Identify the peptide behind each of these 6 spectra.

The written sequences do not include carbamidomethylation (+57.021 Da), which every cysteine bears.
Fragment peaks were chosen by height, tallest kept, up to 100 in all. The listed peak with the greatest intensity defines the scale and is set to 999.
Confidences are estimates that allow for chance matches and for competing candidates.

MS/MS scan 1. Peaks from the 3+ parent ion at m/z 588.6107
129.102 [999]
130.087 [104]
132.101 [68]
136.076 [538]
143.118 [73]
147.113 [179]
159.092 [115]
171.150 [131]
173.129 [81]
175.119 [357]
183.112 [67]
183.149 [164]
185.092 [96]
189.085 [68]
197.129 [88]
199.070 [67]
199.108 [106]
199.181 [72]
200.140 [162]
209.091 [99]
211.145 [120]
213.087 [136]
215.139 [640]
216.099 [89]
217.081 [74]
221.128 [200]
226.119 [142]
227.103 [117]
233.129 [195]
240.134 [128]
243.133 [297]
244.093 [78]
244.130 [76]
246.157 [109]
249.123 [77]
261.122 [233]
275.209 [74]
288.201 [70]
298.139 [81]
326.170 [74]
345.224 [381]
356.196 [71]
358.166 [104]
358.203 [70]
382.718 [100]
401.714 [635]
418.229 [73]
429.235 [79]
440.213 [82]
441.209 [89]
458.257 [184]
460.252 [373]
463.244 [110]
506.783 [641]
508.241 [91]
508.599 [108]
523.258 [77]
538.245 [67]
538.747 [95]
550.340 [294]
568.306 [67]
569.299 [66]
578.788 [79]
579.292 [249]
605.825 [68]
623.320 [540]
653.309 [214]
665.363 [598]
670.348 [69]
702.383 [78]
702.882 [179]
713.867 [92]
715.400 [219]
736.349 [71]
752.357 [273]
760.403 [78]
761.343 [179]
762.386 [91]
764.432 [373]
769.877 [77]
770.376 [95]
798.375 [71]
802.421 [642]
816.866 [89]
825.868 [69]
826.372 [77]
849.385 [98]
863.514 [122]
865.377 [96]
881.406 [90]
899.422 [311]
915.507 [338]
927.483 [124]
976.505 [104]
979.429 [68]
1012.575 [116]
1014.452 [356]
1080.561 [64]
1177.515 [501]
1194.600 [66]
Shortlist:
* LESEKYDFEYDVAR - secure
Formula: C79H114N18O28 | Mass error: +3.0 ppm | Protein's organism: Drosophila melanogaster | Precursor neutral mass: 1762.810 Da
What each peak is: [(215.139, "a2"), (623.320, "y5"), (136.076, "immonium Y"), (1177.515, "y9"), (345.224, "y3"), (460.252, "y4"), (175.119, "y1"), (1014.452, "y8"), (899.422, "y7"), (243.133, "b2"), (752.357, "y6"), (653.309, "y10 2+"), (761.343, "y12 2+"), (246.157, "y2"), (508.241, "SEKY internal"), (441.209, "y7-H2O 2+"), (816.866, "y13-H2O 2+"), (826.372, "y13 2+ 13C"), (825.868, "y13 2+"), (569.299, "b5-H2O")]

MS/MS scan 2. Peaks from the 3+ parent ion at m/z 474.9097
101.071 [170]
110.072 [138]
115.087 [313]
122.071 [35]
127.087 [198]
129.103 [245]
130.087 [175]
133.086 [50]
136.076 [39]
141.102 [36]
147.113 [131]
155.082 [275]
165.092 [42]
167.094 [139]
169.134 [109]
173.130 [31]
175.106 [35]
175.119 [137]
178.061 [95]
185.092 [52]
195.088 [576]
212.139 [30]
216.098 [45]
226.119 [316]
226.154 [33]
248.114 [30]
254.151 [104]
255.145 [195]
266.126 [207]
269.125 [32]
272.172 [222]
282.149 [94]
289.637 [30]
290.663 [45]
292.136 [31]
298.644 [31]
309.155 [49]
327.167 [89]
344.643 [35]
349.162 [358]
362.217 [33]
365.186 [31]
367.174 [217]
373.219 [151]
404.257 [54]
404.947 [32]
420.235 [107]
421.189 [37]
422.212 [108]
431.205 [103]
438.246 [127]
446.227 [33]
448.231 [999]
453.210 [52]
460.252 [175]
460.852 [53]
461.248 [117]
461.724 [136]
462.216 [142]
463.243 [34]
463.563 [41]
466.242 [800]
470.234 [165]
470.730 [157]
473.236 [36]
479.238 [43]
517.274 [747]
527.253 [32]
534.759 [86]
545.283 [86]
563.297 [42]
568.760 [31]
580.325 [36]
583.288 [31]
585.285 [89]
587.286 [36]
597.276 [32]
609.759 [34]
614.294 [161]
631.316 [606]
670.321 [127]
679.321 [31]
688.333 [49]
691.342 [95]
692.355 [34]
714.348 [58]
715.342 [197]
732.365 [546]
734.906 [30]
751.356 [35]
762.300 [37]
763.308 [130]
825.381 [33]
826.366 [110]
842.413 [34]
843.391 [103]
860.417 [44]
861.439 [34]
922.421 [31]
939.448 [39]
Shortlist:
* GHATVPQTNGSTPR - secure
Formula: C58H95N21O21 | Mass error: +4.3 ppm | Precursor neutral mass: 1421.707 Da
What each peak is: [(448.231, "b5-H2O"), (466.242, "b5"), (517.274, "y5"), (631.316, "y6"), (195.088, "b2"), (732.365, "y7"), (349.162, "b4-H2O"), (226.119, "PQ internal"), (272.172, "y2"), (367.174, "b4"), (266.126, "b3"), (715.342, "y7-NH3"), (255.145, "y2-NH3"), (460.252, "y4"), (101.071, "immonium Q"), (470.234, "y9-H2O 2+"), (614.294, "y6-NH3"), (470.730, "y9-NH3 2+"), (373.219, "y3"), (167.094, "a2"), (110.072, "immonium H"), (175.119, "y1"), (438.246, "a5"), (843.391, "y8-NH3"), (282.149, "b6 2+"), (327.167, "PQT internal"), (545.283, "b6-H2O"), (714.348, "y7-H2O"), (309.155, "PQT-H2O internal"), (216.098, "TN internal"), (860.417, "y8"), (479.238, "y9 2+"), (563.297, "b6"), (473.236, "b10-H2O 2+"), (842.413, "y8-H2O"), (248.114, "b3-H2O")]

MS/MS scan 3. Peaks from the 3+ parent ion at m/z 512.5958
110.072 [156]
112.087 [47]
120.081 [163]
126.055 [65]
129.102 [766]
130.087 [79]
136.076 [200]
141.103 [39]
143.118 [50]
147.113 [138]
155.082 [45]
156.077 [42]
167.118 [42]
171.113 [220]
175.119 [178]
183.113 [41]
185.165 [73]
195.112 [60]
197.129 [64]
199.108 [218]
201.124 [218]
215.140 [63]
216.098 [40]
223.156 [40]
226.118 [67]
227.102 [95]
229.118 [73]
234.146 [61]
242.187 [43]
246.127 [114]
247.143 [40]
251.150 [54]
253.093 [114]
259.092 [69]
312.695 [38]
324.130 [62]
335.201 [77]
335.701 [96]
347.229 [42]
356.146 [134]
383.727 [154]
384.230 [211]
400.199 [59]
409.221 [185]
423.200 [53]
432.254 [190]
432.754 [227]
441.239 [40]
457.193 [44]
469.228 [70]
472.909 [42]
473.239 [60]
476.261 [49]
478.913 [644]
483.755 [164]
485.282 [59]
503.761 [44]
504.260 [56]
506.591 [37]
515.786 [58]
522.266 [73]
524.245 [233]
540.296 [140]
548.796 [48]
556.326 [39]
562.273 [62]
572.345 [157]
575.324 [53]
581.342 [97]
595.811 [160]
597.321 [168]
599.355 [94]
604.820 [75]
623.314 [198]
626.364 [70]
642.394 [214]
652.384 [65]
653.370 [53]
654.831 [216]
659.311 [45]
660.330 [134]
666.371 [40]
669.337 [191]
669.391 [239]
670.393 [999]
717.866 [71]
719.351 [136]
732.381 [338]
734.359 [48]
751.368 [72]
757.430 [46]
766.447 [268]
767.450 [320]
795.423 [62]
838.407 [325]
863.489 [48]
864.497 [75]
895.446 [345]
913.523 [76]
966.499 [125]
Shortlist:
* TPEEIKSQVDSFR - secure
Formula: C66H106N18O24 | Mass error: +1.8 ppm | Protein's organism: Drosophila melanogaster | Precursor neutral mass: 1534.766 Da
What each peak is: [(478.913, "y12 3+"), (895.446, "b8-H2O"), (838.407, "y7"), (524.245, "y4"), (171.113, "a2"), (199.108, "b2"), (623.314, "y5"), (669.337, "y11 2+"), (409.221, "y3"), (175.119, "y1"), (597.321, "PEEIK internal"), (483.755, "y8 2+"), (120.081, "immonium F"), (595.811, "y10-H2O 2+"), (540.296, "y9 2+"), (356.146, "PEE internal"), (660.330, "y11-H2O 2+"), (966.499, "y8"), (604.820, "y10 2+"), (751.368, "y6"), (717.866, "y12 2+"), (469.228, "PEEI internal"), (112.087, "immonium R-NH3"), (457.193, "b4"), (506.591, "parent-H2O 3+")]

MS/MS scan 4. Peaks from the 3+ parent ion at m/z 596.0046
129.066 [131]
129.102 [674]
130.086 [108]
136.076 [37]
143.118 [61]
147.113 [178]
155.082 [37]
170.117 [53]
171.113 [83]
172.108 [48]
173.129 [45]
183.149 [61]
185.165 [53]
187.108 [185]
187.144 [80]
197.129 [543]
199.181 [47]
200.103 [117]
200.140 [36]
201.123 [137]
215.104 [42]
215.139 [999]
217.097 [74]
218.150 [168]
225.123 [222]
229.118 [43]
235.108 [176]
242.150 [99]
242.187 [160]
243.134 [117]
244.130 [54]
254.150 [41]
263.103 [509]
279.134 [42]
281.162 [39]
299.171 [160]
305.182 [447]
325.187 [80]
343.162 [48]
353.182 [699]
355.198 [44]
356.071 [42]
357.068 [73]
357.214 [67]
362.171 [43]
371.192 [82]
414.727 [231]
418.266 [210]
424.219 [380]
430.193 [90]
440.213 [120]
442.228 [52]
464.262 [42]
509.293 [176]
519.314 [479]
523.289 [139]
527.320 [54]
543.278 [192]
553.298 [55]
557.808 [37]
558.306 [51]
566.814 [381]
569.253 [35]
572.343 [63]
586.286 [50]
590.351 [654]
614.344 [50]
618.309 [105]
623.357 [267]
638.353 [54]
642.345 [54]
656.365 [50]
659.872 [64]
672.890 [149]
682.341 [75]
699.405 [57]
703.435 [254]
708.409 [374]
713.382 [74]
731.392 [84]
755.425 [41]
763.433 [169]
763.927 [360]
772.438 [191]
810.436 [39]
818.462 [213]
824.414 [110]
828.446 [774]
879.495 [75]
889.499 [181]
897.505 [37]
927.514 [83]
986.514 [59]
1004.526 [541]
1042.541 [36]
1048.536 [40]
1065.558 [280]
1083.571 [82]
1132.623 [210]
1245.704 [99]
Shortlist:
* EIQAVLKDADLATISAK - secure
Formula: C78H136N20O27 | Mass error: +2.0 ppm | Protein's organism: Drosophila melanogaster | Precursor neutral mass: 1784.992 Da
What each peak is: [(215.139, "a2"), (353.182, "b3-H2O"), (129.102, "y1-H2O"), (590.351, "y6"), (1004.526, "y10"), (519.314, "y5"), (305.182, "y3"), (566.814, "y11 2+"), (424.219, "b4-H2O"), (708.409, "y14 2+"), (763.927, "y15-NH3 2+"), (1065.558, "b10-H2O"), (623.357, "y12 2+"), (703.435, "y7"), (225.123, "b2-H2O"), (818.462, "y8"), (1132.623, "y11"), (418.266, "y4"), (772.438, "y15 2+"), (889.499, "y9"), (147.113, "y1"), (763.433, "y15-H2O 2+"), (218.150, "y2"), (242.187, "LK internal"), (299.171, "QAV internal"), (672.890, "y13 2+"), (523.289, "b5-H2O"), (201.123, "y2-NH3"), (200.103, "QA internal"), (243.134, "b2"), (130.086, "y1-NH3"), (242.150, "IQ internal"), (1245.704, "y12"), (430.193, "KDAD internal"), (171.113, "AV internal"), (371.192, "b3"), (1083.571, "b10"), (879.495, "b8-H2O"), (357.214, "LKD internal"), (572.343, "y6-H2O"), (143.118, "AV-CO internal"), (986.514, "y10-H2O"), (699.405, "y14-H2O 2+"), (244.130, "KD internal"), (442.228, "b4"), (558.306, "y11-NH3 2+"), (172.108, "QA-CO internal"), (229.118, "DL internal"), (557.808, "y11-H2O 2+"), (897.505, "b8"), (200.140, "y2-H2O")]

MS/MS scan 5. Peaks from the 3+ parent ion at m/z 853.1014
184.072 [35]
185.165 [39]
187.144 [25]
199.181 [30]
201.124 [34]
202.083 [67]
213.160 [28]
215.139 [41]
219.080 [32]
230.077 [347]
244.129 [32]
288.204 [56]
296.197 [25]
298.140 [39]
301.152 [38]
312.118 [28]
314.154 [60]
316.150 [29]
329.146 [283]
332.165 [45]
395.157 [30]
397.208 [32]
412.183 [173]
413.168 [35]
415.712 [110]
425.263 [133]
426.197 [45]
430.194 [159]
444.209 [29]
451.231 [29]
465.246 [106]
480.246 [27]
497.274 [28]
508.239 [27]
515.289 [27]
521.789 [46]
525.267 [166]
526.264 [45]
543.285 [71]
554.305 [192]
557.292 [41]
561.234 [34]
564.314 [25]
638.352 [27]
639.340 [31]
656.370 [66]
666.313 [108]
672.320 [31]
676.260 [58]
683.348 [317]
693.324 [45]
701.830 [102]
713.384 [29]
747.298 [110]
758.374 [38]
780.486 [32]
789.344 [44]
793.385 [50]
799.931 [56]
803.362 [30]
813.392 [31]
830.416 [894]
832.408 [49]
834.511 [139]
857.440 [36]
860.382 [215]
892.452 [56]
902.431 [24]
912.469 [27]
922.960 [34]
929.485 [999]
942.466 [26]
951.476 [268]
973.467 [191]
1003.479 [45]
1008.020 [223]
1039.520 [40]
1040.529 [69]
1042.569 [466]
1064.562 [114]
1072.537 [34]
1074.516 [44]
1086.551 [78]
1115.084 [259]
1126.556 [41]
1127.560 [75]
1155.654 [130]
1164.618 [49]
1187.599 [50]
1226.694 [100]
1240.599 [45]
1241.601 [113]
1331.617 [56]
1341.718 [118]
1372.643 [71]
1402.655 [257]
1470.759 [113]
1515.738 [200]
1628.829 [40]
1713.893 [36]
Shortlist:
* NDVTLLGMDKEDALIVFEEHIR - secure
Formula: C112H181N29O37S | Mass error: -2.7 ppm | Protein's organism: Drosophila melanogaster | Precursor neutral mass: 2556.282 Da
What each peak is: [(929.485, "y7"), (830.416, "y6"), (1042.569, "y8"), (230.077, "b2"), (683.348, "y5"), (329.146, "b3"), (951.476, "y16 2+"), (1115.084, "y19 2+"), (1402.655, "b13"), (1008.020, "y17 2+"), (1515.738, "b14"), (554.305, "y4"), (412.183, "b4-H2O"), (525.267, "b5-H2O"), (430.194, "b4"), (425.263, "y3"), (1155.654, "y9"), (1341.718, "y11"), (1064.562, "y18 2+"), (1470.759, "y12"), (415.712, "y6 2+"), (666.313, "b12 2+"), (465.246, "y7 2+"), (701.830, "b13 2+"), (1226.694, "y10"), (202.083, "a2"), (1331.617, "b12"), (799.931, "y13 2+"), (288.204, "y2"), (1164.618, "y20 2+"), (521.789, "y8 2+"), (693.324, "b13-NH3 2+"), (215.139, "TL internal"), (1126.556, "b20-H2O 2+"), (1628.829, "b15"), (298.140, "DVT-H2O internal"), (185.165, "IV-CO internal"), (758.374, "b14 2+"), (301.152, "a3"), (857.440, "y14 2+"), (1713.893, "y14"), (413.168, "b4-NH3"), (922.960, "y15 2+"), (201.124, "VT internal"), (244.129, "DK internal"), (639.340, "b6-NH3"), (813.392, "y6-NH3"), (713.384, "b7"), (316.150, "DVT internal"), (444.209, "KEDA internal"), (213.160, "IV internal"), (312.118, "b3-NH3"), (638.352, "b6-H2O"), (942.466, "y16-H2O 2+"), (187.144, "TL-CO internal")]

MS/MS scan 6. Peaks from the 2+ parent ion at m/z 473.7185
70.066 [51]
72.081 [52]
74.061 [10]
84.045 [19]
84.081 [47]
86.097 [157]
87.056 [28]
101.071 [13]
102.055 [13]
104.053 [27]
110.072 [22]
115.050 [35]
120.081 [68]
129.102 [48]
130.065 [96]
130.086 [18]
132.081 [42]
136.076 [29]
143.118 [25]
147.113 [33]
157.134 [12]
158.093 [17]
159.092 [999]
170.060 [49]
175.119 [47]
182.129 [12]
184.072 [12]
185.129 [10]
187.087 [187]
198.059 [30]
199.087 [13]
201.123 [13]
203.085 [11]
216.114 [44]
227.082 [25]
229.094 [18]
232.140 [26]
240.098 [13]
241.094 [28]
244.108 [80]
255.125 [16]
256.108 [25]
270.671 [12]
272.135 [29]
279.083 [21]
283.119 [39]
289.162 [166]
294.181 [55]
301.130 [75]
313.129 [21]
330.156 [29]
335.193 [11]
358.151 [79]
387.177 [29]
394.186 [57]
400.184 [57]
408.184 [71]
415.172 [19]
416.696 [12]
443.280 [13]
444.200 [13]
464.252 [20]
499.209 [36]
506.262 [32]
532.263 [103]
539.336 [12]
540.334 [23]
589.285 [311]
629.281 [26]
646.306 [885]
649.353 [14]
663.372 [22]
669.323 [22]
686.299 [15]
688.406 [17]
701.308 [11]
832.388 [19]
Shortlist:
* GGWGGGWGGR - secure
Formula: C42H55N15O11 | Mass error: +2.0 ppm | Protein's organism: Drosophila melanogaster | Precursor neutral mass: 945.422 Da
What each peak is: [(159.092, "immonium W"), (646.306, "y7"), (589.285, "y6"), (289.162, "y3"), (532.263, "y5"), (244.108, "GW internal"), (358.151, "b4"), (301.130, "b3"), (408.184, "y8-NH3 2+"), (175.119, "y1"), (216.114, "GW-CO internal"), (283.119, "b3-H2O"), (115.050, "b2"), (272.135, "y3-NH3"), (330.156, "a4"), (387.177, "a5"), (87.056, "a2"), (629.281, "y7-NH3"), (232.140, "y2"), (832.388, "y8"), (415.172, "b5"), (158.093, "y1-NH3"), (416.696, "y8 2+")]

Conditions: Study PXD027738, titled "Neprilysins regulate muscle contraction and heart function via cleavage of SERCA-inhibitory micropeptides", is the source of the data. Sampled organism(s): Drosophila melanogaster. The study asks how the Drosophila endopeptidase Neprilysin 4 (Nep4) regulates SERCA-inhibitory Sarcolamban micropeptides, and through them muscle contraction and heart function. In this dataset, anti-GFP pull-downs from third instar larvae expressing GFP-tagged Nep4 in muscle were run to find interaction partners. Label-free quantification was planned against GFP-only control genotypes. The sample: material: third instar larvae; genotype: mef2-Gal4 > UAS-Nep4A::roGFP (muscle overexpression of GFP-tagged Nep4); treatment: bait: Nep4A::roGFP; extract: anti-GFP pull-down, on-bead tryptic digest. Enzyme: trypsin. Note that the instrument was Q Exactive.